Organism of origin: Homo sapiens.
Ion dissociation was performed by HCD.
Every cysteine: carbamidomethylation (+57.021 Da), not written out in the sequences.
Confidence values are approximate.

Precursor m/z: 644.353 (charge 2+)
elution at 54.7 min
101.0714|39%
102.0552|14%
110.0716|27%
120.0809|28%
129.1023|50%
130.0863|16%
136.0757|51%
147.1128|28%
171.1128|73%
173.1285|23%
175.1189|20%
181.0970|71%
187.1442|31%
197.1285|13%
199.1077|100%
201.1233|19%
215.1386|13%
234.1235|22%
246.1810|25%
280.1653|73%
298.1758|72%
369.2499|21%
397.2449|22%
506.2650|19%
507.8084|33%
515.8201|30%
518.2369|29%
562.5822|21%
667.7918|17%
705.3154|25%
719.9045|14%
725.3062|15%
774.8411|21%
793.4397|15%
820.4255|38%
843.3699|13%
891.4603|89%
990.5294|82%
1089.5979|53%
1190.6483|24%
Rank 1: PTVVASNIMEVK (high)
PTMs: none | Matched intensity: 66% | Bond coverage: 8 of 11 | Organism: Homo sapiens | Order not fixed by the main ion series: S6-I8, M9-E10
Peak annotations: Imm-E at 102.0552, y1-H2O at 129.1023, y1-NH3 at 130.0863, y1 at 147.1128, a2 at 171.1128, internal TV-CO at 173.1285, b2-H2O at 181.0970, b2 at 199.1077, internal TV at 201.1233, y2 at 246.1810, b3-H2O at 280.1653, b3 at 298.1758, a4 at 369.2499, b4 at 397.2449, y4 at 506.2650, y7 at 820.4255, y8 at 891.4603, y9 at 990.5294, y10 at 1089.5979, y11 at 1190.6483